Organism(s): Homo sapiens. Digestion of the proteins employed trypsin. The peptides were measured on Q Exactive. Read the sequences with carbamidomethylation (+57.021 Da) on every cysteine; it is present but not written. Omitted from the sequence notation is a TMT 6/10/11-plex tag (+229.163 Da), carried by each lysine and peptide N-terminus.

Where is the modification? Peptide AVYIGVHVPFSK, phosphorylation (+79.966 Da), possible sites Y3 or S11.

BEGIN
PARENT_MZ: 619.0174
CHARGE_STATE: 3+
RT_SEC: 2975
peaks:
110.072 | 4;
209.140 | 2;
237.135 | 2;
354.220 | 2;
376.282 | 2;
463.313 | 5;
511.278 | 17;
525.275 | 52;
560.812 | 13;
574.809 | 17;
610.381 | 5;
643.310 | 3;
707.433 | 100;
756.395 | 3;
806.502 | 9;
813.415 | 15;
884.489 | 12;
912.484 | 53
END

Supporting ion data: b7²⁺ at 525.275, y4 at 707.433 and b6 at 912.484. Fit: Y3, not S11. The modification is on Y3: AVY(ph)IGVHVPFSK.

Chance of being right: 99%
Assignments: [(110.072, "immonium H"), (209.140, "internal VH-CO"), (237.135, "internal VH"), (354.220, "y4²⁺"), (376.282, "y1"), (463.313, "y2"), (525.275, "b7²⁺"), (574.809, "b8²⁺"), (610.381, "y3"), (643.310, "b3"), (707.433, "y4"), (756.395, "b4"), (806.502, "y5"), (813.415, "b5"), (884.489, "a6"), (912.484, "b6")]